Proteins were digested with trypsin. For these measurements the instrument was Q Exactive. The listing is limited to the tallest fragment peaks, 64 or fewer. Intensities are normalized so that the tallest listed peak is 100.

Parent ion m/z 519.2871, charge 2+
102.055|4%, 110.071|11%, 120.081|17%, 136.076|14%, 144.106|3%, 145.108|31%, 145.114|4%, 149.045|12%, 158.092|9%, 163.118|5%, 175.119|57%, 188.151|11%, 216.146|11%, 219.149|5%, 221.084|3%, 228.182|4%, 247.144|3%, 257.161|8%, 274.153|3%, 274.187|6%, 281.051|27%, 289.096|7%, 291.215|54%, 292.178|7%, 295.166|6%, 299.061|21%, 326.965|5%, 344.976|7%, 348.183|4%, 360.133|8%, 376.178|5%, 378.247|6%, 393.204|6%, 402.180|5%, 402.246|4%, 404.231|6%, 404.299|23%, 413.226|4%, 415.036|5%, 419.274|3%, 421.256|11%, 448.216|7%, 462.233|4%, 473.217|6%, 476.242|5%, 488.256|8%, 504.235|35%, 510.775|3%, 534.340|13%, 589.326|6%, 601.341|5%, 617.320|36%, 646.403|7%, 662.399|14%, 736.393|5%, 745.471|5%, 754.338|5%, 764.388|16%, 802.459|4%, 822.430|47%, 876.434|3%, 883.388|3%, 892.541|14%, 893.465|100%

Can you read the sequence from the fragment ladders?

At charge 2+, a precursor m/z of 519.2871 gives a neutral mass of 1036.560 Da.

Series: y; read from: C-terminus; start: water plus a proton (19.018):
y1 175.119: +156.101 = R
y2 274.187: +99.068 = V
y3 421.256: +147.069 = F
y4 534.340: +113.084 = L/I
y5 662.399: +128.059 = Q
y6 822.430: +160.031 = C(+57.02)
The last y ion falls 215.14 short of MH+, which corresponds to A with the terminal +144.10

b-ion ladder, read starting at the N-terminus, from a single proton (1.007):
b1 216.146: +215.139 = A with the terminal +144.10
b2 376.178: +160.032 = C(+57.02)
b3 504.235: +128.057 = Q
b4 617.320: +113.085 = L/I
b5 764.388: +147.068 = F
From the end of the b ladder to the whole peptide (MH+, less water): 255.17 = tentatively R + V, order unknown

Sequence matched: [+144.1021]-AC[+57.0215]QIFVR (theoretical mass 1036.561 Da). These steps cannot tell L from I.

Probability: 99%
Fragment annotation: 175.119 [y1] | 274.187 [y2] | 421.256 [y3] | 534.340 [y4] | 662.399 [y5] | 822.430 [y6] | 216.146 [b1] | 376.178 [b2] | 504.235 [b3] | 617.320 [b4] | 764.388 [b5] | 158.092 [y1-NH3] | 257.161 [y2-NH3] | 404.231 [y3-NH3] | 188.151 [a1] | 348.183 [a2] | 476.242 [a3] | 589.326 [a4] | 736.393 [a5] | 510.775 [precursor-NH3++] | 402.180 [int C[+57.0215]QI] | 120.081 [imm(F)] | 145.108 [cleaved tag]